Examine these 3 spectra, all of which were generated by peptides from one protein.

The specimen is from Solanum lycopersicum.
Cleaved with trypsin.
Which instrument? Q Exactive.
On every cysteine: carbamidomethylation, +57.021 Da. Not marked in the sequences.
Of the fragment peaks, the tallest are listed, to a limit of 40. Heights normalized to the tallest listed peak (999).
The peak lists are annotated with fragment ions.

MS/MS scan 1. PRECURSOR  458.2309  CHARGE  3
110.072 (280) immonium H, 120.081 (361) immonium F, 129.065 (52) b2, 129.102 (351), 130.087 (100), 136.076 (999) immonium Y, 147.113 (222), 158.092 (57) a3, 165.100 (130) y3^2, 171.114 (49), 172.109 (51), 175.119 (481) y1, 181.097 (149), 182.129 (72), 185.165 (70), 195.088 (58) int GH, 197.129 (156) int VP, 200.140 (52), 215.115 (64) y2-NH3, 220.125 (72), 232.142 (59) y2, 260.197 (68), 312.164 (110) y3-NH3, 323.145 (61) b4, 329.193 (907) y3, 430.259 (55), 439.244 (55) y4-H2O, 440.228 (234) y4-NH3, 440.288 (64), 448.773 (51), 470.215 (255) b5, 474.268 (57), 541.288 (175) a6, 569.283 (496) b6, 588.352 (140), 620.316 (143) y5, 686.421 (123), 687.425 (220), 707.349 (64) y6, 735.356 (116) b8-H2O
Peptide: GAGHFVPSYQPGR [99%]

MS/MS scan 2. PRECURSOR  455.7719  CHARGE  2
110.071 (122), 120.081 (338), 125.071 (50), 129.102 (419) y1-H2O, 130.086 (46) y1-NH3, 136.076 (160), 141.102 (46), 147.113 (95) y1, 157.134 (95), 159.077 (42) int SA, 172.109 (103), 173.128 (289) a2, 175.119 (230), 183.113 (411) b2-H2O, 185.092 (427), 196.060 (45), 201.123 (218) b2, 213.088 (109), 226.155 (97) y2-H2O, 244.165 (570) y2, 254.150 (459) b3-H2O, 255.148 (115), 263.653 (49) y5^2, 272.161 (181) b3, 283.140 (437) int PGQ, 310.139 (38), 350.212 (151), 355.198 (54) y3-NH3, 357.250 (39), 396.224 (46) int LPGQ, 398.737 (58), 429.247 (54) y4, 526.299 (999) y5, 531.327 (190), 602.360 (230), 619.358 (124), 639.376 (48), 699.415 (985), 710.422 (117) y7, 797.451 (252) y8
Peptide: ISALPGQPK [99%]

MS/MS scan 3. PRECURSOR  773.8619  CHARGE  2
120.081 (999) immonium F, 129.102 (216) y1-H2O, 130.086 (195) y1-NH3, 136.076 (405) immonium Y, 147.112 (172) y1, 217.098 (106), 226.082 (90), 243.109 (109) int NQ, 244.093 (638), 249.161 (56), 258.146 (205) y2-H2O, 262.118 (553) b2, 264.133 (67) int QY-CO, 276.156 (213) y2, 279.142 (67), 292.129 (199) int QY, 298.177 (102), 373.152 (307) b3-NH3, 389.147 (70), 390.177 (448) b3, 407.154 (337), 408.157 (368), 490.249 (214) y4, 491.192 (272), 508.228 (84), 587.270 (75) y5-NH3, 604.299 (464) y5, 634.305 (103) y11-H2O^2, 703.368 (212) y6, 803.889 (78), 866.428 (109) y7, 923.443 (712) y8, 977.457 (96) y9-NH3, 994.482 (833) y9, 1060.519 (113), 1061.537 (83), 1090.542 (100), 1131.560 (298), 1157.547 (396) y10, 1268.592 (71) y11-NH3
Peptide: FNQYAGYVNVDEK [99%]

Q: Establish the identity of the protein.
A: Carboxypeptidase (A0A3Q7EST9).